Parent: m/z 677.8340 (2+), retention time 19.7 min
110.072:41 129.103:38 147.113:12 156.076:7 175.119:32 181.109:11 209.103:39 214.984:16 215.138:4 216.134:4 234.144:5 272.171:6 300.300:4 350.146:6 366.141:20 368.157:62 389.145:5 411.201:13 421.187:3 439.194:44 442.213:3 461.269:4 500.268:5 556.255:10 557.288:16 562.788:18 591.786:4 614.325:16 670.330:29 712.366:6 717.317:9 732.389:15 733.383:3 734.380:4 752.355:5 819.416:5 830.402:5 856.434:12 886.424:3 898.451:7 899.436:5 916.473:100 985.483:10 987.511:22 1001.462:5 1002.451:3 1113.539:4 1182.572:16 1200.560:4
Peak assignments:
147.11	y1
461.27	y5
732.39	y8
819.42	y9
916.47	y10
987.51	y11
562.79	y12^2+
368.16	b3
439.19	b4
129.10	y1-H2O
350.15	b3-H2O
421.19	b4-H2O
411.20	a4
181.11	int HA-CO
209.10	int HA
110.07	imm. H
Peptide: TEHAPSPSSGGTVK (99%)
Calculated mass: 1353.6525 Da
Explained intensity: 60%
Bond coverage: 7 of 13
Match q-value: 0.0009
From protein: Cyclin-dependent kinase 13 (Cdk13, Q69ZA1)
Residues: 521-534
Taxon: Mus musculus
Measured neutral mass: 1353.653 Da

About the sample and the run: Sample organism: Mus musculus. Sample conditions: material: nuclear extract; extract: GFP-trap immunoprecipitate. Protease for the digest: trypsin. Recorded with HCD fragmentation (instrument: Q Exactive HF-X).